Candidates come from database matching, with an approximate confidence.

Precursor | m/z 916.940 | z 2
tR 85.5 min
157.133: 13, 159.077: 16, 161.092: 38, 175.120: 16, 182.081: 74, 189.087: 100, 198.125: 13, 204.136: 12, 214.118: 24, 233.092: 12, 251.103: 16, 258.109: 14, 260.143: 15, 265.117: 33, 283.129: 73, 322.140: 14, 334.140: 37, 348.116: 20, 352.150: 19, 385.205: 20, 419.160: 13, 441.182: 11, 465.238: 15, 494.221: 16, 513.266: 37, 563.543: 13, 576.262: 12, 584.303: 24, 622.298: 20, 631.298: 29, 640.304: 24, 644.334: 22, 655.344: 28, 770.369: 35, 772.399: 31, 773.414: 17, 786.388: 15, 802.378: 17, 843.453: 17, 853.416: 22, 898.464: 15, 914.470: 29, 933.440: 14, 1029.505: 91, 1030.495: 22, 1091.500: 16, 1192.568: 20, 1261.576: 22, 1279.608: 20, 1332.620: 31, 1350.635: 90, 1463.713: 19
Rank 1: KMPSSLQAADYSAISTY - 0.99
PTMs: none
Chemical formula: C80H125N19O28S
Theoretical neutral mass: 1831.8662 Da
Share of listed intensity explained: 68%
Backbone bonds with an ion: 11 of 16
Protein: ABC-type transporter, periplasmic component (Rmet_3518, Q1LHI6)
Location: 300-316
Neutral mass: 1831.865 Da
Order taken from the database: K1-M2, P3-L6
Fragment assignments: {"internal-SA": 159.077, "internal-ST-CO": 161.092, "y1": 182.081, "internal-ST": 189.087, "internal-YS-H2O": 233.092, "internal-YS": 251.103, "internal-AAD": 258.109, "b2": 260.143, "y2-H2O": 265.117, "y2": 283.129, "internal-YSA": 322.140, "y3-H2O": 352.150, "internal-PSSL": 385.205, "y4-H2O": 465.238, "internal-PSSLQ": 513.266, "internal-PSSLQA": 584.303, "b12-H2O++": 631.298, "b12++": 640.304, "b6": 644.334, "b7": 772.399, "b9": 914.470, "b10": 1029.505, "b11": 1192.568, "b12-H2O": 1261.576, "b12": 1279.608, "b13-H2O": 1332.620, "b13": 1350.635, "b14": 1463.713}

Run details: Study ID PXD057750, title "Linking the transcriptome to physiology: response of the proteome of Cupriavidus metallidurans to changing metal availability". The sample was taken from Cupriavidus metallidurans CH34. The sample: medium: Tris-buffered mineral salt medium with sodium gluconate. The digestion used trypsin. Instrument and fragmentation method: Orbitrap Exploris 480, HCD.